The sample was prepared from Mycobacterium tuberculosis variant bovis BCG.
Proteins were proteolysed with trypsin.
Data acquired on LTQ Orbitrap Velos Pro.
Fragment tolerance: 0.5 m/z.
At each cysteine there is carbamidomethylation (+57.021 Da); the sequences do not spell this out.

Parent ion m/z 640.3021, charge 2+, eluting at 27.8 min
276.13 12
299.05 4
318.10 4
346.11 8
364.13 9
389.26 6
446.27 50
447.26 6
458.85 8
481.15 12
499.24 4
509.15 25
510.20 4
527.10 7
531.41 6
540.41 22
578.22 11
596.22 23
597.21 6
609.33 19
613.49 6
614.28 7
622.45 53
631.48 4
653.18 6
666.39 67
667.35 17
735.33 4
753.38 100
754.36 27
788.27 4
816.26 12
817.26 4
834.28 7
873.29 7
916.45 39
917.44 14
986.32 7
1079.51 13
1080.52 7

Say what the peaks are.
y2 at 276.13; b3-H2O at 346.11; b3 at 364.13; y3 at 389.26; y4 at 446.27; y4 isotope at 447.26; y8 2+ at 458.85; a4 at 499.24; b4-H2O at 509.15; b4 at 527.10; y9 2+ at 540.41; b5-H2O at 596.22; b5-H2O isotope at 597.21; y5 at 609.33; b5 at 614.28; p-H2O 2+ at 631.48; b6-H2O at 653.18; y6 at 666.39; y6 isotope at 667.35; y7-H2O at 735.33; y7 at 753.38; y7 isotope at 754.36; b7-H2O at 816.26; b7-H2O isotope at 817.26; b7 at 834.28; b8-H2O at 873.29; y8 at 916.45; y8 isotope at 917.44; b9-H2O at 986.32; y9 at 1079.51; y9 isotope at 1080.52

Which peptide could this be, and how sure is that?
EAYYSGYGLTR 0.99